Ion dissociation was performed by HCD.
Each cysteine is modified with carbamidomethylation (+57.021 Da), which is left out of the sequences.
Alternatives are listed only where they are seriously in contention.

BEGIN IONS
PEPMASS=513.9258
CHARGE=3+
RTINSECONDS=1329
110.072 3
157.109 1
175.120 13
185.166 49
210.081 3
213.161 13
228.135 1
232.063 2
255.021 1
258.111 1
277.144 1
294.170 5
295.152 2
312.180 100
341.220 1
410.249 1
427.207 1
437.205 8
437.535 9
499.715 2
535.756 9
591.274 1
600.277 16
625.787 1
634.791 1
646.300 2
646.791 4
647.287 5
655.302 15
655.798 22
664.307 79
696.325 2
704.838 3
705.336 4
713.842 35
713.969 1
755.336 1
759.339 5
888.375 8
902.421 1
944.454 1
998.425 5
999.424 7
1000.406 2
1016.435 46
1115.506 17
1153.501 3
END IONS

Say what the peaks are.
110.07,imm. H
157.11,y1-H2O
175.12,y1
185.17,a2
213.16,b2
228.14,internal VQ
258.11,internal QE
294.17,y2-H2O
295.15,y2-NH3
312.18,y2
341.22,b3
427.21,y3
535.76,y8++
591.27,y9-H2O++
600.28,y9++
655.30,y10-H2O++
655.80,y10-NH3++
664.31,y10++
704.84,y11-H2O++
705.34,y11-H2O++ isotope
713.84,y11++

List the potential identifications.
* IVQETQREEDHR | 99%